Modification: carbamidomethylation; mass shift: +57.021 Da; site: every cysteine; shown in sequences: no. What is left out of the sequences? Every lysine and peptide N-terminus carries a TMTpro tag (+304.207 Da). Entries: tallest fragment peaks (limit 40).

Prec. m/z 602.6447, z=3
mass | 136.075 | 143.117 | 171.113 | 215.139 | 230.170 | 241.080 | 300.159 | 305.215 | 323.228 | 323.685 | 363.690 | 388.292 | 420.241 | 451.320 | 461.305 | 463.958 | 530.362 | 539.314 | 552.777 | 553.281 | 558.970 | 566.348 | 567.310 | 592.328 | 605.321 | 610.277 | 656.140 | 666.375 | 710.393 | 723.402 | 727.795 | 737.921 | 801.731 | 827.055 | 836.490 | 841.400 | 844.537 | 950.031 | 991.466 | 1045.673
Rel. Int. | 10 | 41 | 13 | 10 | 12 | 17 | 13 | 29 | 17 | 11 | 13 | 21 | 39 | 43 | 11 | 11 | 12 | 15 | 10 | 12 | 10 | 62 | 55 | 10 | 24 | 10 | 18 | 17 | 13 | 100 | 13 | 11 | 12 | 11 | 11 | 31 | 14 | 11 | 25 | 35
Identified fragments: 451.320 is y1, 566.348 is y2, 363.690 is y3²⁺, 841.400 is y4, 420.241 is b1, 567.310 is b2, 666.375 is b3, 723.402 is b4, 836.490 is b5, 539.314 is a2, 143.117 is int GL-CO, 171.113 is int GL, 305.215 is tag ion
Putative peptide: DFVGLEDCDK
Est. probability: 99%
Lower-ranked matches: -
Modifications: only the fixed ones | Precursor mass error: -2.2 ppm | Bond coverage: 9 of 9 | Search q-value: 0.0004 | Source protein: Intraflagellar transport protein 140 homolog (IFT140, Q96RY7) | Protein positions: 761-770 | Stretches of unproven order: none

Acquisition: Organism: Homo sapiens. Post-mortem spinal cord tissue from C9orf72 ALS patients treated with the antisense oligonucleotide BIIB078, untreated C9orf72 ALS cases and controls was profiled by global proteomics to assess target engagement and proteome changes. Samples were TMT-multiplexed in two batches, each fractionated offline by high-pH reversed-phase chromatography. Sample details: run type: fraction series; material: spinal cord tissue; extract: high-pH reversed-phase peptide fraction; fraction: 56. The digestion used trypsin. The fragmentation method was HCD, and the measurements were made on Orbitrap Astral.